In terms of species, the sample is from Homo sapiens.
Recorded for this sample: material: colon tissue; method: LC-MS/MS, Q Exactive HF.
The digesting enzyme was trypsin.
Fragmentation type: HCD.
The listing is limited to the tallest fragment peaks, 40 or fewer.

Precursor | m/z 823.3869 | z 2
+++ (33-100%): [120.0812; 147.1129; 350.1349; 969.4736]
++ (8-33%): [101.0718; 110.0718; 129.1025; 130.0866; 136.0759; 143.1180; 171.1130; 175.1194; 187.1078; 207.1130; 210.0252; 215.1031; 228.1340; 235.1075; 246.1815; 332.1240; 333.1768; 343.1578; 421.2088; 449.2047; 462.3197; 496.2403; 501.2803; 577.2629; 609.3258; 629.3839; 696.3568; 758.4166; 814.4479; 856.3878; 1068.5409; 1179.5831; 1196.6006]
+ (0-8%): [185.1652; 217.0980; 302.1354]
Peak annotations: [(147.1129, "y1"), (333.1768, "y3"), (496.2403, "y4"), (609.3258, "y5"), (696.3568, "y6"), (856.3878, "y7"), (969.4736, "y8"), (1068.5409, "y9"), (1196.6006, "y10"), (235.1075, "b2"), (350.1349, "b3"), (449.2047, "b4"), (577.2629, "b5"), (129.1025, "y1-H2O"), (130.0866, "y1-NH3"), (1179.5831, "y10-NH3"), (217.0980, "b2-H2O"), (332.1240, "b3-H2O"), (207.1130, "a2"), (421.2088, "a4"), (187.1078, "DV-CO internal"), (215.1031, "DV internal"), (228.1340, "VQ internal"), (302.1354, "SDV internal"), (101.0718, "imm. Q"), (120.0812, "imm. F"), (136.0759, "imm. Y")]
Possible peptides:
1) FSDVQVLC[Carbamidomethyl]SLYGEK with an M+1 precursor: strong, 90%
Monoisotopic mass: 1643.7865 Da | Protein: Envoplakin (EVPL, Q92817) | Position in protein: 617-630 | Protein's organism: Homo sapiens | Residues whose order the peaks leave open: F1-S2, G12-E13